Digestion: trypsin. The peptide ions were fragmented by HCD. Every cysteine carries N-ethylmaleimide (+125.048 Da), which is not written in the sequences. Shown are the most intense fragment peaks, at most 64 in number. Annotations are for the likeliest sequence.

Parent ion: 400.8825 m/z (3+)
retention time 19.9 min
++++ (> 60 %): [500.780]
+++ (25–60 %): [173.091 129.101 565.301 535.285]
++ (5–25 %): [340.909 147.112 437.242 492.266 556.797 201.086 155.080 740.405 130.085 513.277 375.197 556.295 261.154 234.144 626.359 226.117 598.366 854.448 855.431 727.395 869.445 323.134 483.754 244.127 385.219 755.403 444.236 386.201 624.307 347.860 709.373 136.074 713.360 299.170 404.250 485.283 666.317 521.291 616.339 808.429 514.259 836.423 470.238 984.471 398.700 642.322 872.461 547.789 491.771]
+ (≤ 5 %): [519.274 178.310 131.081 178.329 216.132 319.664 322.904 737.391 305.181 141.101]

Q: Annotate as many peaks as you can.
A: y1 147.11; y2 261.15; y2++ 131.08; y3 375.20; y5 616.34; y7++ 444.24; y8++ 500.78; y9++ 565.30; b2 201.09; b6 713.36; y1-H2O 129.10; y1-NH3 130.09; y2-NH3 244.13; y7-H2O 869.45; y8-H2O++ 491.77; y8-NH3++ 492.27; y9-H2O++ 556.30; b7-H2O 808.43; a2 173.09; int(LRD) 385.22; int(LRDQ) 513.28; int(ELRD) 514.26; y9-H2O++ iso1 556.80

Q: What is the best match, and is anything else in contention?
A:
#1 AELRDQINNK (99%)

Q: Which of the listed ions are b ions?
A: b2 and b6.

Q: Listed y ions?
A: y1, y2, y3, y5, y7, y8 and y9.

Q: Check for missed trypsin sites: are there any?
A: Missed cleavages: 1; C-terminal to R4.

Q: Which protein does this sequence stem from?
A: RuvB-like helicase 2 (Rt10032_c02g1035, A0A511K9I9, Rhodotorula toruloides), residues 267 to 276 (not unique: other genes encoding it, 3).